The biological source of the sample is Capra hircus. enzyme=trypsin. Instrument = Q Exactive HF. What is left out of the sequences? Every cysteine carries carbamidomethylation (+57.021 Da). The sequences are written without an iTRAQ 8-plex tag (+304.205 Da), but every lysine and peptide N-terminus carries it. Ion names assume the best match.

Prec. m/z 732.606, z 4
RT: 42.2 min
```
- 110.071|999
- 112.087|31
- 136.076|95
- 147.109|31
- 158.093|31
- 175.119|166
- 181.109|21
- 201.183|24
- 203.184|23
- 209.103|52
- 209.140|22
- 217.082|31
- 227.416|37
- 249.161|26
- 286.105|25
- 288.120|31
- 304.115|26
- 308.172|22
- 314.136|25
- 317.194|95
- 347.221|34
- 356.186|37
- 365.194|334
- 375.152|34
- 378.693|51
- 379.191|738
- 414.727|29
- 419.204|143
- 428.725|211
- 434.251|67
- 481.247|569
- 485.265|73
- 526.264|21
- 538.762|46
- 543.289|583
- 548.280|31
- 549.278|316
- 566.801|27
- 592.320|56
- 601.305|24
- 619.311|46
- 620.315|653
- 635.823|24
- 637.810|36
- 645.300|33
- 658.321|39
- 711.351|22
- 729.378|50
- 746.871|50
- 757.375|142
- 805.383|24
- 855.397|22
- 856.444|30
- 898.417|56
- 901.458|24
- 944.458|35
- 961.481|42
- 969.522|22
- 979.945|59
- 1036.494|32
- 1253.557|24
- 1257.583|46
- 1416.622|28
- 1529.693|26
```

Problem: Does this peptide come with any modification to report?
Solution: Yes. Mods: deamidation on N15.

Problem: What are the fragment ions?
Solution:
y1 +R: 175.12
y3 +AA: 317.19
y5 +PE: 543.29
y6 +D: 658.32
y8 +FR: 961.48
y8^2: 481.25
y9^2 +N(+0.98): 538.76
y11^2 +PT: 637.81
y12^2 +F: 711.35
y13^2 +A: 746.87
y16^2 +SSE: 898.42
y17^2 +Y: 979.95
y18^2 +L: 1036.49
b1 +E: 434.25
b2 +D: 549.28
b3 +A: 620.32
b4 +H: 757.38
b4^2: 379.19
b5 +V: 856.44
b5^2: 428.73
b6 +L: 969.52
b6^2: 485.27
b7^2 +Y: 566.80
y1-17: 158.09
y5-17: 526.26
y8-17: 944.46
y11-17: 1257.58
b8-18^2: 601.31
a3: 592.32
a4: 729.38
int AH-28: 181.11
int AH: 209.10
int SE: 217.08
int SSE-18: 286.11
int SEA: 288.12
int SSE: 304.12
int AHV: 308.17
int PTN(+0.98): 314.14
int SSEA: 375.15
int N(+0.98)FR: 419.20
Imm-H: 110.07
Imm-R-17: 112.09
Imm-Y: 136.08

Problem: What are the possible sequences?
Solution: EDAHVLYSSEAFPTN(+0.98)FRDPEAAR
Probability: 99%

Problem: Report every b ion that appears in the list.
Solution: b1, b2, b3, b4, b5, b6 and b7.

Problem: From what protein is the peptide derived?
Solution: Serpin domain-containing protein (LOC102174166, A0A452EWZ3), residues 217 to 239.